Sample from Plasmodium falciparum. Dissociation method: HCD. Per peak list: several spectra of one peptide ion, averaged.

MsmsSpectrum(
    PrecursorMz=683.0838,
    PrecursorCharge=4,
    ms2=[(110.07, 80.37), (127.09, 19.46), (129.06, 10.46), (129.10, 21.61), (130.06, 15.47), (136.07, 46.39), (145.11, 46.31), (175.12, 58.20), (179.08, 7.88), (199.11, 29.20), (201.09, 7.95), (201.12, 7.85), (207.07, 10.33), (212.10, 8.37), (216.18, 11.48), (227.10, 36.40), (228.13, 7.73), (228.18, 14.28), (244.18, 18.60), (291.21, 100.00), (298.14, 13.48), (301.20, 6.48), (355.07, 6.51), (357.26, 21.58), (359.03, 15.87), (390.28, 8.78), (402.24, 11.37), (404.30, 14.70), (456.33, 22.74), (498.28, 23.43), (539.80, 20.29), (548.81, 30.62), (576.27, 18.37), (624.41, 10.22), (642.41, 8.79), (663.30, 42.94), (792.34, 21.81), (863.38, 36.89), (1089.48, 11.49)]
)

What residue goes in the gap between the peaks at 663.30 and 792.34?
The distance between the peaks is 129.04, which fits the residue mass of glutamate (E), 129.04.

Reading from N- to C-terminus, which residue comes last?
The residue is arginine (R).

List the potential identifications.
[iTRAQ4plex]-VLVSVSEHTWTEQPEAESSQADR (0.99)

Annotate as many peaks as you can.
110.07 imm. H
175.12 y1
145.11 tag ion
663.30 y6
863.38 y8
227.10 int(PE)
548.81 b9(2+)
199.11 int(PE-28)
498.28 b8(2+)
456.33 b3
792.34 y7
357.26 b2
539.80 b9-18(2+)
244.18 b1
576.27 y5
298.14 int(PEA)
1089.48 y10
216.18 a1
624.41 b5-18
201.09 int(EA)